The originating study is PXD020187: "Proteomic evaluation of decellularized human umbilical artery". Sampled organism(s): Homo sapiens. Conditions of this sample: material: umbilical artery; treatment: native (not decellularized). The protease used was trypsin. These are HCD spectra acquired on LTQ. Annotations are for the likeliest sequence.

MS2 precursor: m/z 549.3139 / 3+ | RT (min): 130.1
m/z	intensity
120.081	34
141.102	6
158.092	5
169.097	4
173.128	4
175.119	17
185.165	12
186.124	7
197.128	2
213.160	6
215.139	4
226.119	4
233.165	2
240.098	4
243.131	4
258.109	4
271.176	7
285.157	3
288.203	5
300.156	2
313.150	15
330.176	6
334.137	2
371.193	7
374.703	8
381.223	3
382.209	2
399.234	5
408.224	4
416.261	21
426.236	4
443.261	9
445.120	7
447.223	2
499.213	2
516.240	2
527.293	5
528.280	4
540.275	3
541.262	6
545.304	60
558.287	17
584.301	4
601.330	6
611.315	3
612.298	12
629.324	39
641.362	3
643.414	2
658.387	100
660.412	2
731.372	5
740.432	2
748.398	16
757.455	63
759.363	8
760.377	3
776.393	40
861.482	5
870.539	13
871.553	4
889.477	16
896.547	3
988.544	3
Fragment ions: 175.119 [y1 +R]; 288.203 [y2 +L]; 416.261 [y3 +Q]; 545.304 [y4 +E]; 658.387 [y5 +L]; 757.455 [y6 +V]; 870.539 [y7 +L]; 330.176 [b3 +(+57.02)-SGK]; 443.261 [b4 +L]; 558.287 [b5 +D]; 629.324 [b6 +A]; 776.393 [b7 +F]; 889.477 [b8 +L]; 988.544 [b9 +V]; 158.092 [y1-NH3]; 271.176 [y2-NH3]; 399.234 [y3-NH3]; 527.293 [y4-H2O]; 528.280 [y4-NH3]; 641.362 [y5-NH3]; 740.432 [y6-NH3]; 313.150 [b3-NH3]; 426.236 [b4-NH3]; 540.275 [b5-H2O]; 541.262 [b5-NH3]; 611.315 [b6-H2O]; 612.298 [b6-NH3]; 759.363 [b7-NH3]; 601.330 [a6]; 748.398 [a7]; 861.482 [a8]; 185.165 [internal LV-CO]; 186.124 [internal GK]; 213.160 [internal LV]; 240.098 [internal EQ-H2O]; 258.109 [internal EQ]; 300.156 [internal LDA]; 334.137 [internal DAF]; 371.193 [internal LEQ]; 447.223 [internal LDAF]; 120.081 [imm(F)]
First choice: (+57.02)-SGKLDAFLVLEQLR, 0.70 / SGK(+57.02)LDAFLVLEQLR, 0.05 / none of these, 0.25
These differ only in where the modification sits.
Measured neutral mass: 1644.920 Da